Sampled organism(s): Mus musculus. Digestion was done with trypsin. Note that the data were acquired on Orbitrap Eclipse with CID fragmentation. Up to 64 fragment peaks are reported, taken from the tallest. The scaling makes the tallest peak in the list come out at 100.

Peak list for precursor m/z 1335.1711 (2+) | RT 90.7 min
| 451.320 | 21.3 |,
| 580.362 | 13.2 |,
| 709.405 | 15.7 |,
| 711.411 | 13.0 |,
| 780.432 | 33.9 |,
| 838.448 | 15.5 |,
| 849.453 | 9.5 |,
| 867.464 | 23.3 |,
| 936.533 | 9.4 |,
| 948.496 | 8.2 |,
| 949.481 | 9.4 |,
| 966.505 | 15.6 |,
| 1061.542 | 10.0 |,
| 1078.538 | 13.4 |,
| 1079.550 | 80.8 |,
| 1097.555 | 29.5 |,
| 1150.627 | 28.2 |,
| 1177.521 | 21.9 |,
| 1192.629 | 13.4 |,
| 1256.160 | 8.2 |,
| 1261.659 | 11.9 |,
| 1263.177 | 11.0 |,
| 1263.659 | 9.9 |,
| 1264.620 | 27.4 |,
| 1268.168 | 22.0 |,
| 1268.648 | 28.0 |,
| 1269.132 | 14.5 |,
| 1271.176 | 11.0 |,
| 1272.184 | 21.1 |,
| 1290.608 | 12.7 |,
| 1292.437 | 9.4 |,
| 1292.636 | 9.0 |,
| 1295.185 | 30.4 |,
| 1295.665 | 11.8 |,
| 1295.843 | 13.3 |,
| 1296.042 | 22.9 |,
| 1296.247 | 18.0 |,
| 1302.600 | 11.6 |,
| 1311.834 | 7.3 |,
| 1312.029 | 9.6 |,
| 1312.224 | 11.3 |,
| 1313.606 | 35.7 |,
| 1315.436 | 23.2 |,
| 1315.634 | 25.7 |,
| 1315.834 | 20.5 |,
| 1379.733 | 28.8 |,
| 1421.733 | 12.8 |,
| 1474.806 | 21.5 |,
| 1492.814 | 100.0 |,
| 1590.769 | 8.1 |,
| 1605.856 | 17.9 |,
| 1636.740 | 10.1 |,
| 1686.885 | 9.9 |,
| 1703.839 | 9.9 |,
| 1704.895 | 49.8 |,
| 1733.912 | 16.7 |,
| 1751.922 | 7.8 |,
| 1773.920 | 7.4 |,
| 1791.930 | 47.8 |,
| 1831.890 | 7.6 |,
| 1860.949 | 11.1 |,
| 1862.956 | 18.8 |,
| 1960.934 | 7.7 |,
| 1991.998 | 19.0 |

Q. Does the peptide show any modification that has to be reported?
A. Yes, the peptide carries a TMTpro tag on the N-terminus, phosphorylation on S5 and a TMTpro tag on K17.

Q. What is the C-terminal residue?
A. Lysine, K.

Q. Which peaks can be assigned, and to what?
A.
- 1492.81: y10
- 1079.55: b7-H3PO4
- 1704.90: y12
- 780.43: b4-H2O
- 1379.73: y9
- 1150.63: y7
- 867.46: b5-H3PO4
- 1177.52: b7
- 1474.81: y10-H2O
- 451.32: y1
- 1992.00: b15-H3PO4
- 1862.96: b14-H3PO4
- 1605.86: b12-H3PO4
- 1733.91: b13-H3PO4
- 709.41: y3
- 966.51: y5
- 838.45: y4
- 1192.63: b8-H3PO4
- 580.36: y2
- 711.41: b3
- 1421.73: b10-H3PO4
- 1290.61: b8
- 1261.66: y8-NH3
- 1860.95: y14-H3PO4
- 1686.89: y12-H2O
- 1703.84: b12
- 949.48: y5-NH3
- 948.50: y5-H2O
- 1960.93: b14
- 1831.89: b13
- 1773.92: y13-H3PO4

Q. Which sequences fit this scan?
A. (tmtpro)-RSYSS(ph)PDITQALQEEEK(tmtpro) (prob. 0.95)

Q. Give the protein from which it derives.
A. Ubiquitin carboxyl-terminal hydrolase 8 (Usp8, Q80U87), residues 677 to 693.